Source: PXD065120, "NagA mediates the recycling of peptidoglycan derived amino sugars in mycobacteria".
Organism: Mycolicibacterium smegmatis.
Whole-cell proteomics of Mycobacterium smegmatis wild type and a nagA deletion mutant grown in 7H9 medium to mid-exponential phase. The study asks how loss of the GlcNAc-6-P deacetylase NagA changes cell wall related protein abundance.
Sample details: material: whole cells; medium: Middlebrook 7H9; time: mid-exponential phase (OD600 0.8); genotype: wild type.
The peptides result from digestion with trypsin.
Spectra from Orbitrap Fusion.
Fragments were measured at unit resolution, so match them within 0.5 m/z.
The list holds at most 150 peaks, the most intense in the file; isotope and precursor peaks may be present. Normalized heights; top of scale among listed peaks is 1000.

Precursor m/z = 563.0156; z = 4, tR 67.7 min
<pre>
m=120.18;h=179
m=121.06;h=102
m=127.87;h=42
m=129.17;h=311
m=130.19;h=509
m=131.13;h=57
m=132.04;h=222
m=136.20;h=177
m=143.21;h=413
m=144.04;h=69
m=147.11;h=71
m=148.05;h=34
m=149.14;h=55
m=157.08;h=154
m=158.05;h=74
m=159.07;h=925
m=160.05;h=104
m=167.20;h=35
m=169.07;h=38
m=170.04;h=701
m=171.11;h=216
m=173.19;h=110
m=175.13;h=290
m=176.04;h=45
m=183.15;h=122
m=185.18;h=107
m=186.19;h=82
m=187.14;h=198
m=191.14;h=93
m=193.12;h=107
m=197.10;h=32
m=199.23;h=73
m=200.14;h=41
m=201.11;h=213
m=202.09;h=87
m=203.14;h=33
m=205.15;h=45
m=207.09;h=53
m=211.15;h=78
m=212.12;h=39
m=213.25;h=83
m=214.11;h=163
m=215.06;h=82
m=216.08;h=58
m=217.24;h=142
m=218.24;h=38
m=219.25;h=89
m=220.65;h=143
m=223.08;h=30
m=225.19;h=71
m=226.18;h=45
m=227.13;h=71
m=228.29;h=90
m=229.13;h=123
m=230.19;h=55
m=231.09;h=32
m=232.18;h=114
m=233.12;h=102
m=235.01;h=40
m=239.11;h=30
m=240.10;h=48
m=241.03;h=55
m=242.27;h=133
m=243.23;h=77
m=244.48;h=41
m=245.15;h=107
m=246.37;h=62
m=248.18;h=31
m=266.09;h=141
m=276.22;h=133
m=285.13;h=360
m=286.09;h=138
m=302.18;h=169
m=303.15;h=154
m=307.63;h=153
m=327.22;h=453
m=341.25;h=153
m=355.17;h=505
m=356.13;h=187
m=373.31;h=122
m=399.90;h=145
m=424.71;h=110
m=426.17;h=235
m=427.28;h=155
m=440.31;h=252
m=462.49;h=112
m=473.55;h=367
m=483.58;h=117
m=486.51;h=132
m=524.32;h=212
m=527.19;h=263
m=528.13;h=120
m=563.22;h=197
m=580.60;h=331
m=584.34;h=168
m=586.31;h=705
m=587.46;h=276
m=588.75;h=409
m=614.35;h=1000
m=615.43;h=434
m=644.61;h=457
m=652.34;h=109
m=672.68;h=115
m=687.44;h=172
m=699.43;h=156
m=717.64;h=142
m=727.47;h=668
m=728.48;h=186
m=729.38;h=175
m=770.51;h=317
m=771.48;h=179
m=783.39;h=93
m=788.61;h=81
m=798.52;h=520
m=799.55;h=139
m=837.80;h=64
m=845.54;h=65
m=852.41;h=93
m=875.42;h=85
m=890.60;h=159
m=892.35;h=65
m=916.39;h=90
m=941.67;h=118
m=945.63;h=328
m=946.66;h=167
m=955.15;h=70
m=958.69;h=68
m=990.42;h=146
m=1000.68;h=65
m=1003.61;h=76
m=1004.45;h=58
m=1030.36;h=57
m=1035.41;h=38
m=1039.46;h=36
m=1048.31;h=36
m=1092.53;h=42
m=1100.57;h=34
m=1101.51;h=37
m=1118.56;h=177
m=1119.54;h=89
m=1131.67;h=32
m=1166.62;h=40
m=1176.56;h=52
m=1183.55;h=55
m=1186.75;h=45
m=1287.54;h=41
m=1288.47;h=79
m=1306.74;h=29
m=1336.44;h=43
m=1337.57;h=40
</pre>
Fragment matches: 175.13 [y1 +R]; 440.31 [y3 +HQ]; 220.65 [y3²⁺]; 527.19 [y4 +S]; 614.35 [y5 +S]; 727.47 [y6 +L]; 798.52 [y7 +A]; 399.90 [y7²⁺]; 945.63 [y8 +F]; 473.55 [y8²⁺]; 302.18 [b2 +WD]; 916.39 [b7]; 524.32 [b8²⁺ +M]; 1176.56 [b9 +E]; 588.75 [b9²⁺]; 120.18 [imm(F)]; 159.07 [imm(W)]; 528.13 [y4 iso1]; 615.43 [y5 iso1]; 728.48 [y6 iso1]; 799.55 [y7 iso1]; 946.66 [y8 iso1]
Candidates, best first:
1) WDISREEMEQFALSSHQR (confidence 99%)
Modified residues: none
Formula: C96H145N29O32S
Mass error: +0.1 ppm
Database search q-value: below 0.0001
Protein's organism: Mycolicibacterium smegmatis
Order not shown by the fragments: W1-D2, I3-E7, H16-Q17